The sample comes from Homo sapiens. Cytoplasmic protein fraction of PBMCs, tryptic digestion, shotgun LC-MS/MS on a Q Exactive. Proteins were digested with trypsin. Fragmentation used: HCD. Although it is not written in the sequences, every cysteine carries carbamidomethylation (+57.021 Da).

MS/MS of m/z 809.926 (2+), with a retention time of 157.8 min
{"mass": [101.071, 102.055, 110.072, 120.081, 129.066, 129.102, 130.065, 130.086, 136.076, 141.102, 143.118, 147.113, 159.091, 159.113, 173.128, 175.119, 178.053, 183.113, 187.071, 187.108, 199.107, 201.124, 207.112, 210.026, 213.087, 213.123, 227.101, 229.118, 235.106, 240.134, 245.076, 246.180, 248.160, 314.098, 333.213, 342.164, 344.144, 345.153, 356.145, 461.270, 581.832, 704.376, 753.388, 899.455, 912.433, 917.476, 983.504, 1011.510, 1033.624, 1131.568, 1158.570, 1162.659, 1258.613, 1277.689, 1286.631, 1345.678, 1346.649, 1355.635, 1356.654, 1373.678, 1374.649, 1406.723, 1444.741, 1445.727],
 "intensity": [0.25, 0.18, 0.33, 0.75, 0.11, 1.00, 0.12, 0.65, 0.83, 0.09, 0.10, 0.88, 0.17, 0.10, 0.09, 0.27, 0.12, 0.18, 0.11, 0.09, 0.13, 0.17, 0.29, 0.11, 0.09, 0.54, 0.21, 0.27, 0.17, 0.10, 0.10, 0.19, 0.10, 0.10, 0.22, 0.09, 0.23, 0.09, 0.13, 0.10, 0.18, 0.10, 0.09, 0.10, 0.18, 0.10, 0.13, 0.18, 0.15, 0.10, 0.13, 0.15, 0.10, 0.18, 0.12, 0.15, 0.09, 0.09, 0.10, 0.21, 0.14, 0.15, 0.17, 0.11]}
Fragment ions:
147.11	y1
246.18	y2
333.21	y3
461.27	y4
1033.62	y9
1162.66	y10
581.83	y10 2+
1277.69	y11
1406.72	y12
753.39	y13 2+
213.12	b2
342.16	b3
912.43	b8
1011.51	b9
1158.57	b10
1286.63	b11
1373.68	b12
129.10	y1-H2O
130.09	y1-NH3
1355.64	b12-H2O
1356.65	b12-NH3
1345.68	a12
159.11	SV-CO internal
187.07	EG internal
187.11	SV internal
201.12	VE-CO internal
229.12	VE internal
245.08	ED internal
344.14	VED internal
101.07	immonium Q
102.06	immonium E
120.08	immonium F
Interpretation: [+42.0106]-AVEDEGLRVFQSVK [99%]
Chemical formula: C71H115N19O24
Intensity explained: 61%
Taxon: Homo sapiens
Observed mass: 1617.837 Da